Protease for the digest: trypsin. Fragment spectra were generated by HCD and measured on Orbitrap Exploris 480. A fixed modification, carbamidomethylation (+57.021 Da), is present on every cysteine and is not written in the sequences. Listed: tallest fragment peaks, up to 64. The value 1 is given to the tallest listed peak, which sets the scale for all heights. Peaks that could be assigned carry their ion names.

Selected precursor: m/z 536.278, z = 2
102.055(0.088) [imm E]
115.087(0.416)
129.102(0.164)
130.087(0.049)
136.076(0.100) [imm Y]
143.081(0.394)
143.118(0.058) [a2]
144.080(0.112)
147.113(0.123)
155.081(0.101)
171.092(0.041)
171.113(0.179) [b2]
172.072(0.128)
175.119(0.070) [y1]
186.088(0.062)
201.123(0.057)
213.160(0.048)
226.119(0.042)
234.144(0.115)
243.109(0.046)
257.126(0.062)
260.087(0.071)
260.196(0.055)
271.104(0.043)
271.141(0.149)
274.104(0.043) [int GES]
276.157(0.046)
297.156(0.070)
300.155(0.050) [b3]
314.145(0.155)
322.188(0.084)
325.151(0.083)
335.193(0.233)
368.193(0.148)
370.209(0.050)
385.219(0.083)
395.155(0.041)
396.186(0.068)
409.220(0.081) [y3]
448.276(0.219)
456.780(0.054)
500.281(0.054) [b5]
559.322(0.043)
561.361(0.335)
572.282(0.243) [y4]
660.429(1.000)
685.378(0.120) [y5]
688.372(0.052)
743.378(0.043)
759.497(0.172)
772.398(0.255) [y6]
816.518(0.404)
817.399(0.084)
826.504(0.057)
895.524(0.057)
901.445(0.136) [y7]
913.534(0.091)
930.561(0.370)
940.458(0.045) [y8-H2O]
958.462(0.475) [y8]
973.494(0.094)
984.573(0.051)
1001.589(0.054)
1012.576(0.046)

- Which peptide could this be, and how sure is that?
  1. IGESIYYAR, 0.99